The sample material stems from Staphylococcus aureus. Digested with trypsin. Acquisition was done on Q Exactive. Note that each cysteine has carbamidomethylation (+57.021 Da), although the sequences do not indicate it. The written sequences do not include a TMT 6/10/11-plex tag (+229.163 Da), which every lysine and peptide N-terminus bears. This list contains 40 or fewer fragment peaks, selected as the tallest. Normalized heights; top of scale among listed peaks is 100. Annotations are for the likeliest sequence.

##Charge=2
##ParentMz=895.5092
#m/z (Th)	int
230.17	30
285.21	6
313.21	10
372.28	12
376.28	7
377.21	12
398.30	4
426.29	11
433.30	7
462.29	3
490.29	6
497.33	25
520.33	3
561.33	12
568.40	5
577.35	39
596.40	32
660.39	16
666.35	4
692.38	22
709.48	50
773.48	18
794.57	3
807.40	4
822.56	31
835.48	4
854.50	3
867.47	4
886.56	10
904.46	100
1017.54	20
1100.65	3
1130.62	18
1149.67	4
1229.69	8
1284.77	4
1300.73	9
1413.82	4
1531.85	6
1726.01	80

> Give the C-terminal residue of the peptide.
K, that is, lysine.

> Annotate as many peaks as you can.
y1 at 376.28 | y2 at 433.30 | y3 at 520.33 | y4 at 577.35 | y5 at 692.38 | y6 at 807.40 | y7 at 904.46 | y8 at 1017.54 | y9 at 1130.62 | y10 at 1229.69 | y11 at 1300.73 | y12 at 1413.82 | b1 at 377.21 | b2 at 490.29 | b3 at 561.33 | b4 at 660.39 | b5 at 773.48 | b6 at 886.56 | b2-64 at 426.29 | b3-64 at 497.33 | b4-64 at 596.40 | b5-64 at 709.48 | b6-64 at 822.56 | b9-64 at 1149.67 | a2 at 462.29 | tag ion at 230.17

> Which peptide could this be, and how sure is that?
1. M[+15.9949]IAVLIPDDGSGK [confident, 99%]

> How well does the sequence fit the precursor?
Taking 895.5103 as the calculated m/z, the error equals -1.3 ppm.

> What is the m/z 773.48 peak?
m/z 773.48 is identified as b5, representing the first 5 residues (MIAVL), charge 1+.

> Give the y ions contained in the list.
y1, y2, y3, y4, y5, y6, y7, y8, y9, y10, y11 and y12.

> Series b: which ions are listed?
b1, b2, b3, b4, b5 and b6.